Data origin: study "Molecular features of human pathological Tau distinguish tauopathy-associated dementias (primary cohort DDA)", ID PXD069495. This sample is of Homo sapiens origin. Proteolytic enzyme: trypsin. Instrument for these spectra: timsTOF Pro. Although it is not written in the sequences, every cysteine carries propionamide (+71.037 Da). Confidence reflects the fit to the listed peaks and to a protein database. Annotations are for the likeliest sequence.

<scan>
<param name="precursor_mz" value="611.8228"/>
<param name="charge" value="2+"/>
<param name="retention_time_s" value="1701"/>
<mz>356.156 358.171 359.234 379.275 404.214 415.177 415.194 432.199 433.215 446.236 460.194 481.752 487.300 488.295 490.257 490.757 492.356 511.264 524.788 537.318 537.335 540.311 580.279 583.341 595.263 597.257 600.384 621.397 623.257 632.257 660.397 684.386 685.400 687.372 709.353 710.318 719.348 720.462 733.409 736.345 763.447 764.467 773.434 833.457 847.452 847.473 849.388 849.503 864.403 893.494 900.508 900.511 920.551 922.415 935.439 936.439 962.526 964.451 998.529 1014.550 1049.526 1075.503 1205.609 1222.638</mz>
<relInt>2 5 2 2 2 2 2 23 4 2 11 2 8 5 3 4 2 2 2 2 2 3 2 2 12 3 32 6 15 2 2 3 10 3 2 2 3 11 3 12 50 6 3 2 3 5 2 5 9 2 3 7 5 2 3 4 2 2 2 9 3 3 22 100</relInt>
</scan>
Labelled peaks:
415.177: int(NHY)
432.199: a4+
460.194: b4+
487.300: y4+
595.263: a5+
600.384: y5+
623.257: b5+
736.345: b6+
763.447: y6+
864.403: b7+
900.508: y7+
935.439: b8+
1014.550: y8+
1222.638: prec+
Suggested sequence: (pyro)-QPNHYLQALR
Est. probability: 0.99
Other possibilities: n/a
Modified residues: cyclisation to pyroglutamate on the N-terminus
Formula: C55H83N17O15
Mass error: +4.6 ppm
Matched intensity: 62%
Cleavages seen: 7 of 9
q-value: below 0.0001
Source protein: Copine-6 (CPNE6, O95741)
Position in protein: 333-342
Precursor neutral mass: 1221.631 Da
Order not shown by the fragments: Q1-P2, L9-R10